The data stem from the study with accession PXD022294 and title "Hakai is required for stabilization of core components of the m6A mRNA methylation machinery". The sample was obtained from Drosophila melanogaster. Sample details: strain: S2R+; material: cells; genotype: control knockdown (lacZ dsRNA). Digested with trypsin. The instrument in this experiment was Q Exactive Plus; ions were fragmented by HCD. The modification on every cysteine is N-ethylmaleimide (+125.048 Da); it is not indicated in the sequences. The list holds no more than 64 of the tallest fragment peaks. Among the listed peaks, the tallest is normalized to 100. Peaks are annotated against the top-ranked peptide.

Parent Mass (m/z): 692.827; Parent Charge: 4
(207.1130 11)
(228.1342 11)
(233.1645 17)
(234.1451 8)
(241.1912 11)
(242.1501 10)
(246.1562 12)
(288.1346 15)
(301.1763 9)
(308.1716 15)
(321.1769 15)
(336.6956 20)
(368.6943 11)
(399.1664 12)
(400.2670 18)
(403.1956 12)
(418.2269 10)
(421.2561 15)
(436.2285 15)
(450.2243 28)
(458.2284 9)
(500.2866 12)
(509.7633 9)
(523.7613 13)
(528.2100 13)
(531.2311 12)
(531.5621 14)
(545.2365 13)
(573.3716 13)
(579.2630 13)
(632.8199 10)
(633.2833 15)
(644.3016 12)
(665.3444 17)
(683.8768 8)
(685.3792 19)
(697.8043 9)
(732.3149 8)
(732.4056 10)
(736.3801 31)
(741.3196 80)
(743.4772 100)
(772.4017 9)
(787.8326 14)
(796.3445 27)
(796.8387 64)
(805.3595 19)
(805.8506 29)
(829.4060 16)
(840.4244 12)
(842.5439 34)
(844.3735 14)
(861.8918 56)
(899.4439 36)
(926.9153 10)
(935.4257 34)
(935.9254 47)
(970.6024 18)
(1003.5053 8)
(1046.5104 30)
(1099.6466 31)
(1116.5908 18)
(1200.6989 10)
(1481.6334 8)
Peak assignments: y2 +SK at 234.1451 | y3 +S at 321.1769 | y4 +E at 450.2243 | y5 +E at 579.2630 | y7 +HL at 829.4060 | y10++ +ACH at 633.2833 | y11++ +E at 697.8043 | y12 +S at 1481.6334 | y12++ at 741.3196 | y14++ +LQ at 861.8918 | y15++ +F at 935.4257 | b3 +GLH at 308.1716 | b4 +L at 421.2561 | b6 +PM[+15.9949] at 665.3444 | b7 +A at 736.3801 | b7++ at 368.6943 | b8 +Y at 899.4439 | b9 +F at 1046.5104 | b9++ at 523.7613 | y12-H2O++ at 732.3149 | y13-H2O++ at 796.3445 | y13-NH3++ at 796.8387 | y15-NH3++ at 926.9153 | int LQ at 242.1501 | int LQSE at 458.2284 | y15++ 13C at 935.9254
Candidate peptides:
  GLHLPM[+15.9949]AYFLQSEACHHLEESSK 0.99
Molecular formula: C122H182N32O38S2
Theoretical neutral mass: 2767.2734 Da
Bonds covered: 14 of 22
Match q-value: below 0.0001
Taxon: Drosophila melanogaster
Neutral mass: 2767.279 Da